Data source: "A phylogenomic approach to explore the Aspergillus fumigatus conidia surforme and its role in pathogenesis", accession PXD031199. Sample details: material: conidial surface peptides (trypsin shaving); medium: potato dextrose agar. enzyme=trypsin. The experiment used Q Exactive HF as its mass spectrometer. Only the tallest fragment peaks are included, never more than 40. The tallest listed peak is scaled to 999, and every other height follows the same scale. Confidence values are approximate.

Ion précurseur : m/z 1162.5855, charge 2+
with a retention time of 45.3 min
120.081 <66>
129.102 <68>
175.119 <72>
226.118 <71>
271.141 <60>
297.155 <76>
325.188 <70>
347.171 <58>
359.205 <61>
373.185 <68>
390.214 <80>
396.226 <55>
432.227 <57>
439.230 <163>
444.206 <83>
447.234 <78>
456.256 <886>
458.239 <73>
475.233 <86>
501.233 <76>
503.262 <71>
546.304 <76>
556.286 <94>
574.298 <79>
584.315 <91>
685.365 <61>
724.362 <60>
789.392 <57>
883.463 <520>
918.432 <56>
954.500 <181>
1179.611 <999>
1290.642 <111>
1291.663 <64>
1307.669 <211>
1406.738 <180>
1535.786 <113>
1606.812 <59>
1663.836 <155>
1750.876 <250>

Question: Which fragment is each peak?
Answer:
175.119: y1
359.205: y3
456.256: y4
584.315: y5
685.365: y6
883.463: y8
954.500: y9
1179.611: y11
1307.669: y12
1406.738: y13
1535.786: y14
1606.812: y15
1663.836: y16
1750.876: y17
271.141: b4
475.233: b6
574.298: b7
789.392: b10
918.432: b11
439.230: y4-NH3
1290.642: y12-NH3
556.286: b7-H2O
447.234: a6
546.304: a7
226.118: internal-QP
297.155: internal-PQA
325.188: internal-VQP
347.171: internal-AAGF
120.081: immonium F

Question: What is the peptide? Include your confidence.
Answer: AAAGFGVSGAEVQPQAPTTQPPSR, 99%

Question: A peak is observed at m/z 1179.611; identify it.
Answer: m/z 1179.611 = y11; the last 11 residues (PQAPTTQPPSR), charge 1+.

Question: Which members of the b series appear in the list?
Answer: b4, b6, b7, b10 and b11.

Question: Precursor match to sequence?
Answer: The calculated value is m/z 1162.5851, and the resulting error is +0.3 ppm.